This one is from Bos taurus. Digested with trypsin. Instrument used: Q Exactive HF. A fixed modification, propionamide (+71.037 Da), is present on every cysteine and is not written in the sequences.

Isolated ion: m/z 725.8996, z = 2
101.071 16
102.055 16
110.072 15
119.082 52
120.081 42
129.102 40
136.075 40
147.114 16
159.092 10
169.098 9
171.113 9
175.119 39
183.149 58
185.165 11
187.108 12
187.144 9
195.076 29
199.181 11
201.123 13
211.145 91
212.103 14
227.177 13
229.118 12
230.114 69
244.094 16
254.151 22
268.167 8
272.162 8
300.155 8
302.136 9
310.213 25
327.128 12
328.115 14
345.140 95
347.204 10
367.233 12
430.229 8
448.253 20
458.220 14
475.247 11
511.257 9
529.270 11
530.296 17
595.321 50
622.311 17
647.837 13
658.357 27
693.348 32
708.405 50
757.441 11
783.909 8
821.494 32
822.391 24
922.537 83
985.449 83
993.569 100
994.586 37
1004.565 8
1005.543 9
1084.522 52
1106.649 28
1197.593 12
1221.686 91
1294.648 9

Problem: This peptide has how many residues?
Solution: The peptide is 13 residues long.

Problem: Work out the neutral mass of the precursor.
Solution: Neutral mass = 2 × (m/z − 1.00728) = 1449.785 Da.

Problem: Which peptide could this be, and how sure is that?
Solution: TQDLATLLFTTAR (confidence 0.99)

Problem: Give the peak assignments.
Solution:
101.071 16 imm. Q
102.055 16 unassigned
110.072 15 unassigned
119.082 52 unassigned
120.081 42 imm. F
129.102 40 unassigned
136.075 40 unassigned
147.114 16 unassigned
159.092 10 unassigned
169.098 9 unassigned
171.113 9 unassigned
175.119 39 y_1
183.149 58 unassigned
185.165 11 unassigned
187.108 12 unassigned
187.144 9 unassigned
195.076 29 unassigned
199.181 11 int LL-CO
201.123 13 int DL-CO
211.145 91 unassigned
212.103 14 b_2-H2O
227.177 13 int LL
229.118 12 int DL
230.114 69 b_2
244.094 16 int QD
254.151 22 unassigned
268.167 8 unassigned
272.162 8 unassigned
300.155 8 int DLA
302.136 9 unassigned
310.213 25 unassigned
327.128 12 b_3-H2O
328.115 14 b_3-NH3
345.140 95 b_3
347.204 10 y_3
367.233 12 unassigned
430.229 8 a_4
448.253 20 y_4
458.220 14 b_4
475.247 11 unassigned
511.257 9 b_5-H2O
529.270 11 unassigned
530.296 17 unassigned
595.321 50 y_5
622.311 17 unassigned
647.837 13 unassigned
658.357 27 unassigned
693.348 32 unassigned
708.405 50 y_6
757.441 11 unassigned
783.909 8 unassigned
821.494 32 y_7
822.391 24 unassigned
922.537 83 y_8
985.449 83 unassigned
993.569 100 y_9
994.586 37 unassigned
1004.565 8 unassigned
1005.543 9 unassigned
1084.522 52 unassigned
1106.649 28 y_10
1197.593 12 unassigned
1221.686 91 y_11
1294.648 9 unassigned
Likely also present: GVPLVYEAFNWR, 2+, precursor 725.88. Ions: 254.151: b_3, 367.233: b_4, 622.311: y_4, 693.348: y_5, 822.391: y_6, 985.449: y_7, 1084.522: y_8